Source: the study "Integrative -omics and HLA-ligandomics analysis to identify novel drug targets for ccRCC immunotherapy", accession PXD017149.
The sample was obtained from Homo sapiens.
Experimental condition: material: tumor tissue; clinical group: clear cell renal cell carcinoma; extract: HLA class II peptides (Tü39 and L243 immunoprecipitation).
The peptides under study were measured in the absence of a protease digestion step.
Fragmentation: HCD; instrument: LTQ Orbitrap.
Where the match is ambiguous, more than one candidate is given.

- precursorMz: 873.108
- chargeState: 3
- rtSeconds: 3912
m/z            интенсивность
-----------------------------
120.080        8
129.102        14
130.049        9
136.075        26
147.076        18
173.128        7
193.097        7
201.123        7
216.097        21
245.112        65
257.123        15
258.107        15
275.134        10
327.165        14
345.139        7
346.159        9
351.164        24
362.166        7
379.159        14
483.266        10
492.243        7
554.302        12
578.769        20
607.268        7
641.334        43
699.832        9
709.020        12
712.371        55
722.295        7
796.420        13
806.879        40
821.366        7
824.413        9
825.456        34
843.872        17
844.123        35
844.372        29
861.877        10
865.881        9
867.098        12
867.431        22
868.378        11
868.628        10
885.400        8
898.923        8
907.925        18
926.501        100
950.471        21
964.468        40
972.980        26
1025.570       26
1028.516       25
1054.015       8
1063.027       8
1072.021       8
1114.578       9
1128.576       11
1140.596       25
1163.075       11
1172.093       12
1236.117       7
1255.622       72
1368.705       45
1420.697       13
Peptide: DDANVVRDRDLEVDTTLKSLSQQ, confident
Chemical formula: C107H181N33O43 | Protein: Collagen alpha-1(I) chain (COL1A1, P02452) | Species: Homo sapiens
Ion assignments: [(130.049, "y1-NH3"), (147.076, "y1"), (257.123, "y2-H2O"), (258.107, "y2-NH3"), (275.134, "y2"), (345.139, "y3-NH3"), (362.166, "y3"), (578.769, "b10^2+"), (699.832, "b12^2+"), (796.420, "y21^3+"), (806.879, "b14^2+"), (867.098, "precursor-H2O^3+"), (867.431, "precursor-NH3^3+"), (868.378, "b8-NH3"), (885.400, "b8"), (898.923, "b16-H2O^2+"), (907.925, "b16^2+"), (964.468, "b17^2+"), (1028.516, "b18^2+"), (1063.027, "b19-H2O^2+"), (1128.576, "b20^2+"), (1163.075, "b21-H2O^2+"), (1172.093, "b21^2+"), (1236.117, "b22^2+")]
Likely also present: SAGYLDDVTLASARPGPG, charge 2, m/z 873.94; its peaks: b3 216.097, y4 327.165, b4 379.159, y5 483.266, b5 492.243, y6 554.302, b6 607.268, y7 641.334, y8 712.371, b7 722.295, b8 821.366, y9 825.456, y10 926.501, y11 1025.570, y12 1140.596, y13 1255.622, y14 1368.705, b14 1420.697